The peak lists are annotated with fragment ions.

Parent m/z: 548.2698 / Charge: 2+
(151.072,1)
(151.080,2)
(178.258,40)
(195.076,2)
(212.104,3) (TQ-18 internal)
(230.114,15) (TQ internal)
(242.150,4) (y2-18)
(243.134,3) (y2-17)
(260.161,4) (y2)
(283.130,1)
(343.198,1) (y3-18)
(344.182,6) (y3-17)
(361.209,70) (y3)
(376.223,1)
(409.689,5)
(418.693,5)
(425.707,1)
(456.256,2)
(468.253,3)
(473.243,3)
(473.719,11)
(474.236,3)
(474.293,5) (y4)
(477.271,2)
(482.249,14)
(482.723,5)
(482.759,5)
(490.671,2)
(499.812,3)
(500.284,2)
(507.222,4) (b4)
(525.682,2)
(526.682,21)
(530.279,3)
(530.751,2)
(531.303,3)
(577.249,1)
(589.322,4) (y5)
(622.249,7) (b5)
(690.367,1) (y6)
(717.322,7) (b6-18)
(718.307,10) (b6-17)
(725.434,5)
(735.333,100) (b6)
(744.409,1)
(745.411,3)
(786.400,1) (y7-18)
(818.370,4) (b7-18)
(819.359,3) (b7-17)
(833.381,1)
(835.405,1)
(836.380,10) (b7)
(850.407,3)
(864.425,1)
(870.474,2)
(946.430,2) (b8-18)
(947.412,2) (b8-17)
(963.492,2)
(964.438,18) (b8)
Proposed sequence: YQNTDITQL (confident)
Share of listed intensity explained: 63%; Backbone bonds with an ion: 6 of 8; Neutral mass: 1094.525 Da

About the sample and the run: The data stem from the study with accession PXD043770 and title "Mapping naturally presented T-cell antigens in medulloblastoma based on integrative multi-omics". Sample species: Homo sapiens. The peptides went into the measurement without being digested by a protease. MS2 spectra: CID, acquired on Orbitrap Fusion Lumos.